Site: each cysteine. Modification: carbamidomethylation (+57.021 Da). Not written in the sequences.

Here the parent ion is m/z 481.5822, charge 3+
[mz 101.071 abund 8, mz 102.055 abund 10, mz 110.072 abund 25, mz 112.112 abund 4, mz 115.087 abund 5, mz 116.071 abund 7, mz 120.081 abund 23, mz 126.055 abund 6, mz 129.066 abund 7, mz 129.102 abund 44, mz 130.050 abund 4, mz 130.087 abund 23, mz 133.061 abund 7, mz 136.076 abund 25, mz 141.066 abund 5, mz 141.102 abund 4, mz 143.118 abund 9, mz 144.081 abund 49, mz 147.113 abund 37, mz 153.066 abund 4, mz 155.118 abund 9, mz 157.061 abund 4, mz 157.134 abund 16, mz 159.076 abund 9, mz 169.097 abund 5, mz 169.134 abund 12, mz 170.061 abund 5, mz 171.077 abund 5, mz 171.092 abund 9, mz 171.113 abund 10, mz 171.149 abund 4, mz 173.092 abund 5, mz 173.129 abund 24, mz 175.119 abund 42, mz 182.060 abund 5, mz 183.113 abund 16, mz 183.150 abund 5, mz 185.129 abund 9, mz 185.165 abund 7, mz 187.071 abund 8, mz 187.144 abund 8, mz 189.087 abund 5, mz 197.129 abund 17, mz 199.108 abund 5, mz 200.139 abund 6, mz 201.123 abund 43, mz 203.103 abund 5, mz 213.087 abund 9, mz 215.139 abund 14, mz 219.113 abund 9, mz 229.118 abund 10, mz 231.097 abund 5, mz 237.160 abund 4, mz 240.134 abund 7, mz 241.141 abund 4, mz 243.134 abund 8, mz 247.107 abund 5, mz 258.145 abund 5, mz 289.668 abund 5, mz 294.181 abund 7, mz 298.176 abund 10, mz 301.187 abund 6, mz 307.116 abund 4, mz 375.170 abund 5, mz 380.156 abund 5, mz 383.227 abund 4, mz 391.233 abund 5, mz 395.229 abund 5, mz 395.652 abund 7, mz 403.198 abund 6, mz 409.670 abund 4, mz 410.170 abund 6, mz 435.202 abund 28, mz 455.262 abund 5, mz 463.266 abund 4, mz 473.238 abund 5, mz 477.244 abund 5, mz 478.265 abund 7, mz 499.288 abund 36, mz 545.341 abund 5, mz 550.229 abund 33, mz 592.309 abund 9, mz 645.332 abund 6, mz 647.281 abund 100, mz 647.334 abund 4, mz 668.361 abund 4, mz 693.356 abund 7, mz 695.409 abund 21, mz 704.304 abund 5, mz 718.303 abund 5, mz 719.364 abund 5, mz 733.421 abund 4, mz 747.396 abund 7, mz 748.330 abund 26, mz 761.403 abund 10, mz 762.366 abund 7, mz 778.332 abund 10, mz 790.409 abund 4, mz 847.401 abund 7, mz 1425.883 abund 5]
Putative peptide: KATPTPVTPDMER (0.99)
PTMs: none
Mass error: +0.9 ppm
Intensity explained: 31%
Backbone bonds with an ion: 9 of 12
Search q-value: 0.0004
Protein: Nebulin (Neb, A0A571BF58)
Location: 7229-7241
Interpreted peaks: [(102.055, "E immonium"), (175.119, "y1"), (183.113, "b2-NH3"), (200.139, "b2"), (241.141, "b5-H2O^2+"), (289.668, "b6-H2O^2+"), (298.176, "internal TPV"), (301.187, "b3"), (395.229, "internal PTPV"), (435.202, "y3"), (499.288, "b5"), (550.229, "y4"), (647.281, "y5"), (695.409, "b7"), (748.330, "y6"), (847.401, "y7")]

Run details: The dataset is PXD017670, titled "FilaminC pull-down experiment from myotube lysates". Species in the dataset: Homo sapiens and Mus musculus. Recorded for this sample: strain: C2 myotubes; material: myotube lysate pull-down eluate (gel band). The digesting enzyme was trypsin. MS used: Q Exactive. The peak lists were processed by MaxQuant, which moves fragments of known charge to their 1+ m/z.